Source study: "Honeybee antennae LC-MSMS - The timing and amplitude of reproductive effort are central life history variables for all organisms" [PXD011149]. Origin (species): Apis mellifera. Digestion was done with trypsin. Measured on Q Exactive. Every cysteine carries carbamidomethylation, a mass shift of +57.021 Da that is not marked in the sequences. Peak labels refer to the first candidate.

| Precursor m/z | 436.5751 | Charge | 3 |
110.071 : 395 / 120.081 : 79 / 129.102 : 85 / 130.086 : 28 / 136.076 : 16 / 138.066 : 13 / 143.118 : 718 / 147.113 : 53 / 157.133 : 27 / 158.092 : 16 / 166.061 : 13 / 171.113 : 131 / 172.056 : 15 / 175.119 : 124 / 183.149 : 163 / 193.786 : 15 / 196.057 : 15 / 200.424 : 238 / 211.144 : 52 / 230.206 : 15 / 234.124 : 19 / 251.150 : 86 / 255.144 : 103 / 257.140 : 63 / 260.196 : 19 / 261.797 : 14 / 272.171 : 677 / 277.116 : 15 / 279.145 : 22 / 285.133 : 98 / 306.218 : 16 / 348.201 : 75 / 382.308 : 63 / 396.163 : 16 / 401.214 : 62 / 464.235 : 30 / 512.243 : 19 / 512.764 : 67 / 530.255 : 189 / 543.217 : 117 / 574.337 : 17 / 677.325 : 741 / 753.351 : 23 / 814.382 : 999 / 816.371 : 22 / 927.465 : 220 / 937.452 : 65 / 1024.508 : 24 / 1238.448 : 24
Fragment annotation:
175.119	y1
272.171	y2
401.214	y3
530.255	y4
677.325	y5
814.382	y6
927.465	y7
464.235	y7++
1024.508	y8
512.764	y8++
171.113	b2
158.092	y1-NH3
255.144	y2-NH3
512.243	y4-H2O
143.118	a2
183.149	internal-LP-CO
211.144	internal-LP
251.150	internal-LH
257.140	internal-HF-CO
277.116	internal-FE
285.133	internal-HF
348.201	internal-PLH
543.217	internal-HFEE
753.351	internal-PLHFEE
110.071	immonium H
120.081	immonium F
Candidates: {"GILPLHFEEPR": 0.99}
Chemical formula: C61H94N16O16; Monoisotopic mass: 1306.7034 Da; Error: +0.1 ppm; Matched intensity: 86%; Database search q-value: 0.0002; From protein: Pyruvate kinase (LOC552007, A0A7M7LRZ9); Protein positions: 511-521; Taxon: Apis mellifera; Order not fixed by the main ion series: G1-I2